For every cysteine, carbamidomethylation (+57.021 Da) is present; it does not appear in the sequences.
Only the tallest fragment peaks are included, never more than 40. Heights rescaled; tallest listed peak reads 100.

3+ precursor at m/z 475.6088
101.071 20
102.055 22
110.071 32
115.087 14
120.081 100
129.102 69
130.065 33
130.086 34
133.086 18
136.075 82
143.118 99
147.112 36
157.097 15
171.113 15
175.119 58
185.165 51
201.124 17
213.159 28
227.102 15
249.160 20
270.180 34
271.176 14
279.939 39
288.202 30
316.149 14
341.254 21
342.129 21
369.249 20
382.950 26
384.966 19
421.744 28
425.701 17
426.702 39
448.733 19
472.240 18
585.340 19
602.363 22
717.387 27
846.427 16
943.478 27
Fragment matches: 175.119 is y1 +R, 288.202 is y2 +L, 602.363 is y5 +QSV, 717.387 is y6 +D, 846.427 is y7 +E, 943.478 is y8 +P, 472.240 is y8²⁺, 213.159 is b2 +LV, 270.180 is b3 +G, 369.249 is b4 +V, 271.176 is y2-NH3, 585.340 is y5-NH3, 185.165 is a2, 341.254 is a4, 342.129 is PED internal, 101.071 is imm Q, 102.055 is imm E
Peptide: LVGVIPEDQSVLR, 99%
Modifications: none; Chemical formula: C63H109N17O20; Calculated mass: 1423.8035 Da; Mass error: +0.8 ppm; Explained intensity: 36%; Bonds covered: 9 of 12; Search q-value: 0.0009

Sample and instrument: Digested with trypsin. How were the ions fragmented? By HCD.